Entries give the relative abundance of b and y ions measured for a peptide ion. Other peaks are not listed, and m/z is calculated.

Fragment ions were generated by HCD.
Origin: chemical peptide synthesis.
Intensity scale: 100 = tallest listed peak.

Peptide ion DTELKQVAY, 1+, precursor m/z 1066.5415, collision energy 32
182.081,"2" "y1+"; 217.082,"15" "b2+"; 253.118,"3" "y2+"; 346.124,"100" "b3+";
459.209,"46" "b4+"; 480.245,"3" "y4+"; 587.304,"13" "b5+"; 608.340,"22" "y5+";
715.362,"80" "b6+"; 721.424,"4" "y6+"; 814.430,"43" "b7+"; 885.468,"14" "b8+"

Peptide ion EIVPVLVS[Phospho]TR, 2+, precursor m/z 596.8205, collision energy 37
175.119,"31" "y1+"; 243.134,"100" "b2+"; 276.167,"23" "y2+"; 328.162,"8" "y5++";
426.223,"8" "y7++"; 655.317,"10" "y5+"; 851.439,"18" "y7+"

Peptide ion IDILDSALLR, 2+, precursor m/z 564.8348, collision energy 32
175.119,"14" "y1+"; 229.118,"52" "b2+"; 288.203,"5" "y2+"; 342.202,"33" "b3+";
401.287,"5" "y3+"; 455.286,"2" "b4+"; 472.324,"7" "y4+"; 559.356,"46" "y5+";
570.313,"1" "b5+"; 657.345,"2" "b6+"; 674.383,"100" "y6+"; 787.467,"82" "y7+";
900.551,"40" "y8+"; 1015.578,"38" "y9+"

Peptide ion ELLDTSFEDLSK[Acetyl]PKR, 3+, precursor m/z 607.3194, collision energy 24
243.134,"13" "b2+"; 385.748,"2" "y6++"; 400.267,"6" "y3+"; 443.261,"2" "y7++";
507.783,"7" "y8++"; 570.372,"2" "y4+"; 581.317,"21" "y9++"; 624.833,"48" "y10++";
657.404,"4" "y5+"; 675.357,"61" "y11++"; 732.870,"100" "y12++"; 770.488,"2" "y6+";
789.412,"82" "y13++"; 845.954,"3" "y14++"; 885.515,"3" "y7+"; 1014.558,"2" "y8+"

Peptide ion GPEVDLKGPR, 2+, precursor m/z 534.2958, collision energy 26
155.081,"31" "b2+"; 175.119,"5" "y1+"; 272.172,"19" "y2+"; 284.124,"59" "b3+";
285.690,"2" "y5++"; 329.193,"61" "y3+"; 383.193,"17" "b4+"; 392.737,"17" "y7++";
457.288,"26" "y4+"; 498.219,"23" "b5+"; 505.785,"34" "y9++"; 570.372,"46" "y5+";
611.304,"22" "b6+"; 685.399,"100" "y6+"; 739.398,"12" "b7+"; 784.468,"65" "y7+";
893.473,"2" "b9+"; 913.510,"45" "y8+"

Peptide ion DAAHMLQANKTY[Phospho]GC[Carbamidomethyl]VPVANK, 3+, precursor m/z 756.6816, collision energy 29
147.113,"18" "y1+"; 187.071,"9" "b2+"; 261.156,"32" "y2+"; 332.193,"32" "y3+";
395.167,"35" "b4+"; 526.208,"26" "b5+"; 528.314,"57" "y5+"; 591.290,"16" "b11++";
594.760,"5" "y10++"; 627.382,"5" "y6+"; 639.292,"19" "b6+"; 658.807,"17" "y11++";
712.805,"5" "b12++"; 741.316,"7" "b13++"; 751.347,"100" "y13++"; 767.350,"15" "b7+";
821.331,"15" "b14++"; 838.388,"17" "b8+"; 844.435,"18" "y8+"; 870.865,"34" "b15++";
871.918,"31" "y15++"; 919.392,"18" "b16++"; 937.439,"43" "y16++"; 952.431,"7" "b9+";
968.926,"8" "b17++"; 1005.968,"18" "y17++"; 1087.464,"17" "y9+"; 1188.512,"18" "y10+"

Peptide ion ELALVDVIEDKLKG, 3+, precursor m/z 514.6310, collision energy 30
204.134,"19" "y2+"; 243.134,"14" "b2+"; 314.171,"25" "b3+"; 401.737,"16" "y7++";
427.255,"7" "b4+"; 445.313,"13" "y4+"; 451.271,"25" "y8++"; 508.785,"62" "y9++";
558.319,"100" "y10++"; 560.340,"12" "y5+"; 614.861,"26" "y11++"; 650.380,"25" "y12++";
689.383,"46" "y6+"; 802.467,"51" "y7+"; 901.535,"18" "y8+"; 1016.562,"35" "y9+";
1115.631,"10" "y10+"